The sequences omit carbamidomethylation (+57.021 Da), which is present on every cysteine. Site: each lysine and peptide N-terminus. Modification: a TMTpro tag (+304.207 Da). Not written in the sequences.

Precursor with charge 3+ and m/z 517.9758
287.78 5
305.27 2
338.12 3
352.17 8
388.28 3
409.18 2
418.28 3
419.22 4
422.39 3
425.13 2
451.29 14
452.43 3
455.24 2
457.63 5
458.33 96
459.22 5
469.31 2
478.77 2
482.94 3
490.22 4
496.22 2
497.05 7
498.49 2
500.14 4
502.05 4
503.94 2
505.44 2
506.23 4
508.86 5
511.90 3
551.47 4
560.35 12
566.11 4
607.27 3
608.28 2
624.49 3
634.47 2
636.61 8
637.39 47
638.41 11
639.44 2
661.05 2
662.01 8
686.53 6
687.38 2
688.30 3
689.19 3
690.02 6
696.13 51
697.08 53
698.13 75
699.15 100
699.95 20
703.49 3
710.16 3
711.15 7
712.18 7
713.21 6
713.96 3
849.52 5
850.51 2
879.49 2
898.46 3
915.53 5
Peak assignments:
- b1, 418.28
- y1, 451.29
- y1 isotope, 452.43
- b5^2, 458.33
- y2, 637.39
- y2 isotope, 638.41
- b3, 703.49
- y4, 849.52
- y4 isotope, 850.51
- b5, 915.53
Peptide: LREPDWK
Probability correct: 0.90
Modified residues: only the fixed ones | Chemical formula: C59[13C]14H116N14[15N]4O18 | Theoretical neutral mass: 1550.9066 Da | Error: -0.7 ppm | Intensity explained: 28% | Bonds covered: 4 of 6 | Precursor neutral mass: 1550.906 Da | Order taken from the database: R2-E3, P4-D5

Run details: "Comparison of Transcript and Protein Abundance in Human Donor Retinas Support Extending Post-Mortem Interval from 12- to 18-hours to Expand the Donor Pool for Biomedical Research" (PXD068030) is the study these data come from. The sample analysed here came from Homo sapiens. Sample details: material: retina (macular punch inferior to fovea); mixed in multiplex: post-mortem interval 12 h and 18 h, 7 donors; fraction: high pH fraction 29% acetonitrile. Peptides were generated by digestion with trypsin. The peptide ions were fragmented by CID; the mass spectrometer was Orbitrap Eclipse. The fragment scans are low resolution (about ±0.5 m/z).